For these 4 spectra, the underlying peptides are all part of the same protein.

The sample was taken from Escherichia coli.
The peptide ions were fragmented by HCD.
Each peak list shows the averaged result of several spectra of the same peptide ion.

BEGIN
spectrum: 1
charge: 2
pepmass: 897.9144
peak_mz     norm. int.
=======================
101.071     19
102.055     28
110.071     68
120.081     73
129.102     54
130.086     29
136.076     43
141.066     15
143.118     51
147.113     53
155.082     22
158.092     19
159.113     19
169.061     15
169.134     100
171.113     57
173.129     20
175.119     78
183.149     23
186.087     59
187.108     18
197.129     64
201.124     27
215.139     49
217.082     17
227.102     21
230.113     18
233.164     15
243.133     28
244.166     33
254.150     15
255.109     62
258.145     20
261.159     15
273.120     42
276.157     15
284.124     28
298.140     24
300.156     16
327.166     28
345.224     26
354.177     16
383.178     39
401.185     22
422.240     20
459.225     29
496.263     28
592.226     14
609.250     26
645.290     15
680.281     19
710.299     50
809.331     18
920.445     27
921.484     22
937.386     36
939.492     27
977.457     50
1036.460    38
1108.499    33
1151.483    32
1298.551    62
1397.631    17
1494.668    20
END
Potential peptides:
- ANSVDTVMGPLTWDE[Dioxidation]K: confident
Peaks accounted for: 147.11 is y1, 609.25 is y4, 710.30 is y5, 920.45 is y7, 977.46 is y8, 1108.50 is y9, 186.09 is b2, 273.12 is b3, 129.10 is y1-18, 130.09 is y1-17, 592.23 is y4-17, 169.06 is b2-17, 255.11 is b3-18, 354.18 is b4-18, 158.09 is a2

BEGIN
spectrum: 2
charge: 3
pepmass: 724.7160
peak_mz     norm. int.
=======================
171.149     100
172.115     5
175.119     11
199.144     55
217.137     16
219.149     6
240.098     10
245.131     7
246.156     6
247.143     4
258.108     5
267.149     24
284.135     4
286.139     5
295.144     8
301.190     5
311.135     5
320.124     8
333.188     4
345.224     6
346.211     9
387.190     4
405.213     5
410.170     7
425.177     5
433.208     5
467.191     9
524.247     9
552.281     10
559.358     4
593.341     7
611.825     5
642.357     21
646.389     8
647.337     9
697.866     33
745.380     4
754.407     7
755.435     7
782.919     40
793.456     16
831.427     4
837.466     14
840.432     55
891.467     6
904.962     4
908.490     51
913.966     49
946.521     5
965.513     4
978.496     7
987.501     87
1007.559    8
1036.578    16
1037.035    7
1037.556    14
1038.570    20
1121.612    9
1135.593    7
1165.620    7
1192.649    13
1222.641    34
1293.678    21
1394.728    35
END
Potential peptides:
- VVFFDGITAGEKDFSTLVAR: confident
Peaks accounted for: 175.12 is y1, 246.16 is y2, 345.22 is y3, 559.36 is y5, 646.39 is y6, 793.46 is y7, 908.49 is y8, 1036.58 is y9, 1165.62 is y10, 1222.64 is y11, 611.83 is y11^2+, 1293.68 is y12, 647.34 is y12^2+, 1394.73 is y13, 697.87 is y13^2+, 754.41 is y14^2+, 782.92 is y15^2+, 840.43 is y16^2+, 913.97 is y17^2+, 987.50 is y18^2+, 1037.04 is y19^2+, 199.14 is b2, 346.21 is b3, 831.43 is y16-18^2+, 904.96 is y17-18^2+, 978.50 is y18-18^2+, 171.15 is a2, 219.15 is int VF-28, 240.10 is int AGE-18, 247.14 is int VF, 258.11 is int AGE, 267.15 is int FF-28, 286.14 is int DGI, 295.14 is int FF, 320.12 is int FDG, 387.19 is int DGIT, 410.17 is int FFD, 433.21 is int FDGI, 467.19 is int FFDG

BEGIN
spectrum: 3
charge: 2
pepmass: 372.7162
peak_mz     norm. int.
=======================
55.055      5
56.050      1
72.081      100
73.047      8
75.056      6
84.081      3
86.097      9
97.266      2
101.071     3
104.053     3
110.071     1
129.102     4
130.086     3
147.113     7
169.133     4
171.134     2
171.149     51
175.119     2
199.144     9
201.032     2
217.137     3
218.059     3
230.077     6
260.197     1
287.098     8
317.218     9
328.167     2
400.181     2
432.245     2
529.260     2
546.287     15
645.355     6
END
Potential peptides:
- VVNDGIK: confident
Peaks accounted for: 147.11 is y1, 260.20 is y2, 317.22 is y3, 432.25 is y4, 546.29 is y5, 645.36 is y6, 199.14 is b2, 129.10 is y1-18, 130.09 is y1-17, 529.26 is y5-17, 171.15 is a2, 230.08 is int ND, 287.10 is int NDG, 400.18 is int NDGI, 72.08 is V immonium, 84.08 is K-17 immonium, 86.10 is L/I immonium

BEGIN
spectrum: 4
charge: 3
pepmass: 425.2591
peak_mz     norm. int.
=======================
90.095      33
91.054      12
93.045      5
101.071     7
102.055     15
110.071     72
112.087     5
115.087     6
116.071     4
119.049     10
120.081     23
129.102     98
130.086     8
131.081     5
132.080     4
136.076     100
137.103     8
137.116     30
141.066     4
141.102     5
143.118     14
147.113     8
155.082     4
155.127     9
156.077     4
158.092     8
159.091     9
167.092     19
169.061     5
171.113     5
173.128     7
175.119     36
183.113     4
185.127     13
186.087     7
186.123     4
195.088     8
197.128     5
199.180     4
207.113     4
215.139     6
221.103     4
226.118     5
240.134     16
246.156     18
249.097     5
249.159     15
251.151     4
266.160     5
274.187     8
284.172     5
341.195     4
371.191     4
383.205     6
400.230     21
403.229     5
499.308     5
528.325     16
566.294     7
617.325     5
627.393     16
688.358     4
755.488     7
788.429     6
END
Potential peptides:
- YILEKVKPQR: confident
Peaks accounted for: 175.12 is y1, 400.23 is y3, 528.33 is y4, 627.39 is y5, 755.49 is y6, 499.31 is y8^2+, 158.09 is y1-17, 383.21 is y3-17, 249.16 is a2, 101.07 is Q immonium, 102.06 is E immonium, 112.09 is R-17 immonium, 136.08 is Y immonium

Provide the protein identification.
Leu/Ile/Val-binding protein (livJ, P0AD96).

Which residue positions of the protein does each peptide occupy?
VVNDGIK (88-94), YILEKVKPQR (154-163), VVFFDGITAGEKDFSTLVAR (192-211), ANSVDTVMGPLTWDEK (329-344).

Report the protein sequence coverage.
53 of 367 residues, which is 14%.